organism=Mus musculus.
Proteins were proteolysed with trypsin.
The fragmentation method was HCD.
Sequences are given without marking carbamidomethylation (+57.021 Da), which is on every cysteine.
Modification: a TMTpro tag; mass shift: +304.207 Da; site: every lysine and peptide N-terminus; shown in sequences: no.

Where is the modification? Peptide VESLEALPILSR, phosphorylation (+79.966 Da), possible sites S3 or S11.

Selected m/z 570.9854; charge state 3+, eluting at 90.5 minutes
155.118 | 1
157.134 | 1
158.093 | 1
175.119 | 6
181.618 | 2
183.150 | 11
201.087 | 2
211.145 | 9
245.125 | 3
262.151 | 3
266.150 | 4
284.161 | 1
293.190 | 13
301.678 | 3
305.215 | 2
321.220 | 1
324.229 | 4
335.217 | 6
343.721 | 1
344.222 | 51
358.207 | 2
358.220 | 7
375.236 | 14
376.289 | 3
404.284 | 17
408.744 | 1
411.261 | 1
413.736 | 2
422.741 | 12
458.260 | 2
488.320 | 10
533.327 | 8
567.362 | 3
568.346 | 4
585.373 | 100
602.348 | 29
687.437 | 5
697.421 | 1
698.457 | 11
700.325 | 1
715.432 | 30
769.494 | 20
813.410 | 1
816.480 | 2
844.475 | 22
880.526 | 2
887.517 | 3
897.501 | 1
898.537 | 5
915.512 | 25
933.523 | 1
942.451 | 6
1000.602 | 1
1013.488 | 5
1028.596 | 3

The signal assigned to y3 at 375.236, y5 at 585.373 and y7 at 769.494 is compatible with S3 and not with S11. The site is S3, and the peptide is written VES(ph)LEALPILSR.

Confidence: 99%
Peak assignments: y1-NH3 158.09, y1 175.12, internal LP-CO 183.15, internal EA 201.09, internal LP 211.15, y2-NH3 245.13, y2 262.15, y5++ 293.19, intact tag 305.22, internal LPI 324.23, y3-NH3 358.21, y3 375.24, a1 376.29, b1 404.28, internal PILS 411.26, y4 488.32, b2 533.33, y5-H2O 567.36, y5-NH3 568.35, y5 585.37, b3-H3PO4 602.35, y6 698.46, b3 700.33, b4-H3PO4 715.43, y7 769.49, b4 813.41, b5-H3PO4 844.48, y8-H2O 880.53, y8 898.54, b6-H3PO4 915.51, b5 942.45, b6 1013.49, b7-H3PO4 1028.60